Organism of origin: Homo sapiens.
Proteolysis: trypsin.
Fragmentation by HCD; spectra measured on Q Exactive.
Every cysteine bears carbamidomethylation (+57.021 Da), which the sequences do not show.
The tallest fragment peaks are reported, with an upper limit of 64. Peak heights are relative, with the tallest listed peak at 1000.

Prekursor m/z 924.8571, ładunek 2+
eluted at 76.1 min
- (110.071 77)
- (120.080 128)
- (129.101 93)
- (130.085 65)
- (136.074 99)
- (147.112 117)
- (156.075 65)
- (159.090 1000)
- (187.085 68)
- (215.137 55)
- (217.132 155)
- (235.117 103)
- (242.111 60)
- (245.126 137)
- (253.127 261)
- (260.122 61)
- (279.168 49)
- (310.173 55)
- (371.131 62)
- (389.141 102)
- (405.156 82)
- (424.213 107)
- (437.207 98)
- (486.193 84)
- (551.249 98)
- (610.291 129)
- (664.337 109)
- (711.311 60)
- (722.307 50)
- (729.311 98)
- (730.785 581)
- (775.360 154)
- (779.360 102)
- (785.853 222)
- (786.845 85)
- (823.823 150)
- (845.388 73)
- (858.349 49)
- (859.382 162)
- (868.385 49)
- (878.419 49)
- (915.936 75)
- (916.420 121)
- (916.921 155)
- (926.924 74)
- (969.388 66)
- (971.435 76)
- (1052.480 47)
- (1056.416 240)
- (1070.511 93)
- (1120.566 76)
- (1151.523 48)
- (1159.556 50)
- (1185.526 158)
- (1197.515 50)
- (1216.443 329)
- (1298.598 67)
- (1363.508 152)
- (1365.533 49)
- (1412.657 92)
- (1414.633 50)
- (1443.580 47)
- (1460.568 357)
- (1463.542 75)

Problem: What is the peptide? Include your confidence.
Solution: SDWPFCSDEDWNYK 99%

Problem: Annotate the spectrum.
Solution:
147.11  y1
310.17  y2
424.21  y3
610.29  y4
969.39  y7
1056.42  y8
1216.44  y9
1363.51  y10
1460.57  y11
730.79  y11^2
823.82  y12^2
389.14  b3
486.19  b4
129.10  y1-H2O
130.09  y1-NH3
371.13  b3-H2O
217.13  internal PF-CO
245.13  internal PF
405.16  internal PFC
120.08  immonium F
136.07  immonium Y
159.09  immonium W